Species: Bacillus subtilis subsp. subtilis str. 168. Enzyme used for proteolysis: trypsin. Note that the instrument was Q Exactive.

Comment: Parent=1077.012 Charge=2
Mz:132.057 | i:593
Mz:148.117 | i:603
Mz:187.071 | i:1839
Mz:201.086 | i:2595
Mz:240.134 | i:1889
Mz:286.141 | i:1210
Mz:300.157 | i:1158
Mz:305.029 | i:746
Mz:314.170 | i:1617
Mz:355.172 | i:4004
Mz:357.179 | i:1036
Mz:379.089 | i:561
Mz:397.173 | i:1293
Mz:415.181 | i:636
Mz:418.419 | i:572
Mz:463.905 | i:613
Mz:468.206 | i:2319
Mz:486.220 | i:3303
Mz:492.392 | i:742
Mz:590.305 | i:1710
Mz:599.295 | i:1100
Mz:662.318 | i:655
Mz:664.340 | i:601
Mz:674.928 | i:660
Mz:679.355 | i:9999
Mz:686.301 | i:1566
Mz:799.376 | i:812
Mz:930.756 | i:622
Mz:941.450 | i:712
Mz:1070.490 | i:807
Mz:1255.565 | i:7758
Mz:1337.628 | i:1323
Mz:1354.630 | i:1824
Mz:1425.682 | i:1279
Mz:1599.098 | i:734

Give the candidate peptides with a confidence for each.
EGVEAIEAVGQEFDPNLHQA
Certainty: 0.99

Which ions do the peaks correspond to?
355.172 y_3 +HQA | 679.355 y_6 +PNL | 941.450 y_8 +FD | 1070.490 y_9 +E | 1255.565 y_11 +GQ | 1354.630 y_12 +V | 1425.682 y_13 +A | 187.071 b_2 +EG | 286.141 b_3 +V | 415.181 b_4 +E | 486.220 b_5 +A | 599.295 b_6 +I | 799.376 b_8 +EA | 201.086 y_2-NH3 | 662.318 y_6-NH3 | 1337.628 y_12-NH3 | 397.173 b_4-H2O | 468.206 b_5-H2O | 300.157 internal VEA | 314.170 internal EAI | 357.179 internal GVEA | 590.305 internal PNLHQ

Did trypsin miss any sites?
The peptide contains none.

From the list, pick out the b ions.
b2, b3, b4, b5, b6 and b8.

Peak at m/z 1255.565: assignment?
Ion y_11 is the peak at m/z 1255.565: the last 11 residues (GQEFDPNLHQA), charge 1+.

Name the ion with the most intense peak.
That peak, m/z 679.355, is y_6: the last 6 residues (PNLHQA), charge 1+.